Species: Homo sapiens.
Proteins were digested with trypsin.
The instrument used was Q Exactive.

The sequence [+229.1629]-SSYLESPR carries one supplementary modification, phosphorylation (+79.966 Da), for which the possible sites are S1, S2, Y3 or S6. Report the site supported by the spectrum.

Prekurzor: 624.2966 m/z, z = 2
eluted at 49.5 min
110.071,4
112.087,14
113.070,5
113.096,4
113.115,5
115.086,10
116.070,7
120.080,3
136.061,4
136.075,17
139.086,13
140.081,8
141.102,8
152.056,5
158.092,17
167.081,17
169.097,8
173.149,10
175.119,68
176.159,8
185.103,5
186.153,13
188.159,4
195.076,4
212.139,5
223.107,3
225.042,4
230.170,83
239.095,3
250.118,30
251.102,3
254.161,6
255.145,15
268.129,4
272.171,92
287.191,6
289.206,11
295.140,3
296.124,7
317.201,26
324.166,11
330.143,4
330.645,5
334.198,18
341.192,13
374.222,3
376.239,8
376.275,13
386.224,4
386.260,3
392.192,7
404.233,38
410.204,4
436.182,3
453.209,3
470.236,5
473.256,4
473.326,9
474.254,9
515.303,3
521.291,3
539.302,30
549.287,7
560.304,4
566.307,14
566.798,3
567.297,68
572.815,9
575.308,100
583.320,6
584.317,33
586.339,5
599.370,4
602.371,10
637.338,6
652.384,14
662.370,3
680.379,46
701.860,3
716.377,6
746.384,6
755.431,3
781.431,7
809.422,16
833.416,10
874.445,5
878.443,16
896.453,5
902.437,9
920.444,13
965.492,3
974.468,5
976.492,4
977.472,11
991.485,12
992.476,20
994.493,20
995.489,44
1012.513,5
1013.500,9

The peptide is [+229.1629]-SSYLES[+79.9663]PR; the site is S6. The fragment evidence, b3 at 567.297, b4 at 680.379 and b5 at 809.422, agrees with S6 but not with Y3. It is S6, and not S2, that fits b2 at 404.233, b3 at 567.297 and b4 at 680.379. Evidence: b2 at 404.233, b3 at 567.297 and b4 at 680.379. Fits S6. Does not fit S1.

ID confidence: confident, 99%
Peak labels: 112.09: immonium R-NH3; 136.08: immonium Y; 158.09: y1-NH3; 175.12: y1; 223.11: int SY-CO; 230.17: intact tag; 251.10: int SY; 254.16: y2-H2O; 255.15: y2-NH3; 272.17: y2; 289.21: a1; 317.20: b1; 341.19: y3-H3PO4; 376.24: a2; 386.22: b2-H2O; 404.23: b2; 470.24: y4-H3PO4; 539.30: a3; 549.29: b3-H2O; 567.30: b3; 575.31: prec-H3PO4(2+); 583.32: y5-H3PO4; 652.38: a4; 662.37: b4-H2O; 680.38: b4; 746.38: y6-H3PO4; 781.43: a5; 809.42: b5; 833.42: y7-H3PO4; 878.44: b6-H3PO4